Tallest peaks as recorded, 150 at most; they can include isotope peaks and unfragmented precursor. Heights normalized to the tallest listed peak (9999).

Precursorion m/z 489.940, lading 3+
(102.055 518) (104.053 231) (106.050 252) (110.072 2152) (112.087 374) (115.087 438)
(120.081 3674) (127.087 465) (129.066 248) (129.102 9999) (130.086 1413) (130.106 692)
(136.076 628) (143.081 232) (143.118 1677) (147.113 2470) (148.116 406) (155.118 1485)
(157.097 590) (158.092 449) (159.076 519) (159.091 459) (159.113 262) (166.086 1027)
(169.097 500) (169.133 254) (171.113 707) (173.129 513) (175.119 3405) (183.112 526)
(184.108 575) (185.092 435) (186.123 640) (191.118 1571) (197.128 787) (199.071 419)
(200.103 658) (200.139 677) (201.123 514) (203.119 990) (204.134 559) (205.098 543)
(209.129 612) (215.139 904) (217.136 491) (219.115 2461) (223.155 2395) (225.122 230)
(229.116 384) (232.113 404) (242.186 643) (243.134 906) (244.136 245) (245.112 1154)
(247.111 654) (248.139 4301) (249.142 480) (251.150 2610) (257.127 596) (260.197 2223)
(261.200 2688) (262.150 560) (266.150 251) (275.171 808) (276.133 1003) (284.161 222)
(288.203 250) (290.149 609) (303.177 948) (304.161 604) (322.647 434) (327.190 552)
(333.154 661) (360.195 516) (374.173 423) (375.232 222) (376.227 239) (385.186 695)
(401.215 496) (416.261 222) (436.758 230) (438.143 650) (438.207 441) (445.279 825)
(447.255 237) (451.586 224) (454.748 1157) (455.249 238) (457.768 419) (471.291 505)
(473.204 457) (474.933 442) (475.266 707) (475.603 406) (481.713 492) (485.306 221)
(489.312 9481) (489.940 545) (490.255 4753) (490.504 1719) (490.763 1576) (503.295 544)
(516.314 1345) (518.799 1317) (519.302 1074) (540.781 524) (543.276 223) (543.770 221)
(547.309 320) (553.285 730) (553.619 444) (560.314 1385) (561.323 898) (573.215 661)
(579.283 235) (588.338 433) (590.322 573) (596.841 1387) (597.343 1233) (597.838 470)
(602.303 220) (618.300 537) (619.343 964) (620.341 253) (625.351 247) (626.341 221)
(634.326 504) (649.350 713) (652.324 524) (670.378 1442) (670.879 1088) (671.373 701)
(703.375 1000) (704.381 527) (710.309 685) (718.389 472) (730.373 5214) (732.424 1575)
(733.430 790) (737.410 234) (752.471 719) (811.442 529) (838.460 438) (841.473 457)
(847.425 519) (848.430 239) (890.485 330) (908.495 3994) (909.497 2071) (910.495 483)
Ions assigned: 129.10 y(1)-H2O+, 248.14 a(2)+, 908.50 y(10)+, 120.08 imm(F), 147.11 y(1)+, 110.07 imm(H), 909.50 y(10)+ iso1, 670.38 y(14)++, 130.09 y(1)-NH3+, 596.84 y(13)++, 560.31 b(5)+, 516.31 y(6)+, 518.80 y(11)++, 597.34 y(13)++ iso1, 454.75 y(10)++, 670.88 y(14)++ iso1, 519.30 y(11)++ iso1, 276.13 b(2)+, 445.28 y(5)+, 275.17 y(3)+, 130.11 y(1)-H2O+ iso1, 200.14 y(2)-H2O+, 333.15 b(3)+, 327.19 y(7)++, 489.94 p+++, 811.44 y(9)+, 540.78 b(11)++, 201.12 y(2)-NH3+, 910.50 y(10)+ iso2, 249.14 a(2)+ iso1, 148.12 y(1)+ iso1, 890.49 y(10)-H2O+, 129.07 b(1)+, 455.25 y(10)++ iso1, 447.26 y(14)+++
Top hit: (cam)-AFGVKPTGHAGLGAK
Probability: 0.85
Mods: carbamidomethylation on the N-terminus | Formula: C66H106N20O18 | Intensity explained: 35% | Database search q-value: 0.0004 | Residues the ladder does not order: T7-G8, G13-A14

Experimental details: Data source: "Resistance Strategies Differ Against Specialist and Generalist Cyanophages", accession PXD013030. Recorded for this sample: organism: Synechococcus; treatment: cyanophage infection. For digestion, trypsin was used. Acquisition: HCD on Q Exactive.